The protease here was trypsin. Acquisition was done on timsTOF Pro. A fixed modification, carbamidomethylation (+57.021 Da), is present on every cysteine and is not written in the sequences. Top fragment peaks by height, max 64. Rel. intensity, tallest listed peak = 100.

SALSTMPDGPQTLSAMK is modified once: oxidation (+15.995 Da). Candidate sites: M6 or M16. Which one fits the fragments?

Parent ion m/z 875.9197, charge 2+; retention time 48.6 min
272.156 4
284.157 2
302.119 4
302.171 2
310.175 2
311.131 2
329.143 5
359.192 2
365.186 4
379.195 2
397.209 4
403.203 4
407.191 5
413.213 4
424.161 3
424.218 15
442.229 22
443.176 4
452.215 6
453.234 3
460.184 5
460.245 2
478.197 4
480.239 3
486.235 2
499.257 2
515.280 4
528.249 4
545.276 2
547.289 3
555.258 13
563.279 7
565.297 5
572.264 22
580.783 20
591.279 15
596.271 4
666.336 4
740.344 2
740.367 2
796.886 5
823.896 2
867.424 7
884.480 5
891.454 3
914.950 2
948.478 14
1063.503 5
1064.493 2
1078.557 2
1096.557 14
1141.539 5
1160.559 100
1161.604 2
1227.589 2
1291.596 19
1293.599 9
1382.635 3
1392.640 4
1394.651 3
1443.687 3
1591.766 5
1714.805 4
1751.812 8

Fits M16, not M6: y11++ at 580.783, b6 at 591.279 and y11 at 1160.559. Answer: M16 (SALSTMPDGPQTLSAM(ox)K).

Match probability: 99%
Fragment annotation: b3 272.156, internal LST-H2O 284.157, internal LST 302.171, b4 359.192, y3 365.186, b5-H2O 442.229, y4 452.215, b5 460.245, y5-H2O 547.289, a6 563.279, y5 565.297, y11-NH3++ 572.264, y11++ 580.783, b6 591.279, y6 666.336, y14++ 740.344, y15++ 796.886, y16-NH3++ 823.896, y9-CH4SO 884.480, y8 891.454, y9 948.478, y10 1063.503, y11-CH4SO 1096.557, y11 1160.559, y12 1291.596, y13 1392.640